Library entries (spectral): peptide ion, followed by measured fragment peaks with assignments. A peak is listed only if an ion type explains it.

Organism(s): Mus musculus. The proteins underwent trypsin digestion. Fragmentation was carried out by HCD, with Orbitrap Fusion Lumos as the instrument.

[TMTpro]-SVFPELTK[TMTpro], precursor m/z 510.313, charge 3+
[120.081]=27(immonium F) [187.144]=3(LT-28 internal) [197.128]=1(LT-18 internal) [199.108]=19(PE-28 internal) [215.139]=3(LT internal) [227.103]=37(PE internal)
[245.129]=1(FP internal) [276.688]=3(y2^2) [305.215]=6(tag ion) [324.225]=2(y3-18^2) [340.187]=5(PEL internal) [364.252]=2(a1)
[374.171]=1(FPE internal) [392.247]=25(b1) [437.272]=5(y5-18^2) [446.278]=4(y5^2) [451.320]=43(y1) [463.320]=11(a2)
[473.305]=9(b2-18) [491.315]=66(b2) [534.358]=2(y2-18) [552.368]=73(y2) [610.389]=18(a3) [620.376]=1(b3-18)
[638.384]=100(b3) [647.442]=6(y3-18) [665.453]=28(y3) [735.438]=1(b4) [776.484]=7(y4-18) [794.496]=9(y4)
[836.485]=6(a5) [864.480]=34(b5) [873.536]=3(y5-18) [891.549]=5(y5) [977.566]=1(b6)
Certainty: 0.99

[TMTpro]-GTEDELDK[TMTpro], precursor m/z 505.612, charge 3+
[102.055]=17(immonium E) [201.123]=2(LD-28 internal) [217.082]=3(ED-28 internal) [227.066]=4(ED-18 internal) [229.119]=3(LD internal) [245.077]=15(ED internal)
[283.678]=2(y2^2) [305.215]=11(tag ion) [362.236]=9(b1) [435.289]=3(a2) [445.273]=7(b2-18) [451.320]=57(y1)
[463.284]=18(b2) [548.338]=4(y2-18) [564.332]=6(a3) [566.348]=100(y2) [574.317]=2(b3-18) [592.327]=30(b3)
[679.432]=13(y3) [689.343]=4(b4-18) [707.354]=72(b4) [808.402]=18(a5) [818.386]=5(b5-18) [836.397]=69(b5)
Certainty: 0.99

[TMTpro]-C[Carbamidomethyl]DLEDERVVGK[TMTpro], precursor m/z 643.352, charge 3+
[305.214]=9(tag ion) [431.793]=14(y5^2) [437.251]=2(a1) [451.320]=8(y1) [465.245]=6(b1) [487.309]=4(y6-18^2)
[496.315]=100(y6^2) [508.342]=23(y2) [553.829]=7(y7^2) [580.272]=27(b2) [607.410]=15(y3) [611.789]=7(b7^2)
[637.350]=2(prec-18^3) [674.893]=21(y9^2) [693.357]=9(b3) [706.478]=10(y4) [710.855]=2(b9^2) [732.405]=3(y10^2)
[822.399]=13(b4) [937.427]=57(b5) [991.623]=3(y6) [1066.465]=4(b6) [1205.545]=5(b7-17) [1304.619]=2(b8-17)
Certainty: 0.99

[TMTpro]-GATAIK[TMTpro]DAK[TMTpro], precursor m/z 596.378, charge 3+
[305.215]=62(tag ion) [362.237]=18(b1) [433.274]=20(b2) [451.320]=92(y1) [522.358]=100(y2) [534.322]=22(b3)
[535.346]=15(y4^2) [575.878]=17(b6^2) [590.704]=11(prec-17^3) [605.360]=50(b4) [627.409]=12(y6^2) [633.390]=66(b7^2)
[637.385]=45(y3) [668.903]=22(b8^2) [669.402]=36(b8^2 M+1) [677.924]=21(y7^2) [713.451]=10(y8^2) [718.442]=39(b5)
[1069.685]=22(y4) [1265.767]=12(b7)
Certainty: 0.99

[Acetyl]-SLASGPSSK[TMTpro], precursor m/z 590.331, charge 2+
[102.055]=10(a1) [215.139]=2(a2) [243.134]=8(b2) [305.215]=10(tag ion) [314.171]=3(b3) [329.146]=11(SGPS internal)
[353.209]=2(y4-17^2) [373.208]=3(a4) [381.228]=18(y5-18^2) [383.193]=7(b4-18) [401.203]=17(b4) [451.320]=100(y1)
[705.411]=6(y4-17) [761.449]=9(y5-18) [762.433]=27(y5-17) [779.460]=31(y5)
Certainty: 0.95

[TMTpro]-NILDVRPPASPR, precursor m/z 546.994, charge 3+
[112.087]=1(immonium R-17) [175.119]=6(y1) [255.146]=5(y2-17) [272.172]=2(y2) [305.215]=7(tag ion) [312.677]=8(y6^2)
[419.257]=6(b1) [431.255]=2(y8-18^2) [440.262]=100(y8^2) [508.314]=5(b6^2) [527.292]=4(y5) [532.343]=7(b2)
[606.336]=1(y6-18) [607.320]=2(y6-17) [624.347]=33(y6) [645.425]=3(b3) [760.453]=36(b4) [763.420]=2(y7-17)
[859.516]=1(b5) [862.487]=2(y8-17) [879.519]=2(y8) [977.513]=3(y9-17) [1090.599]=4(y10-17)
Certainty: 0.99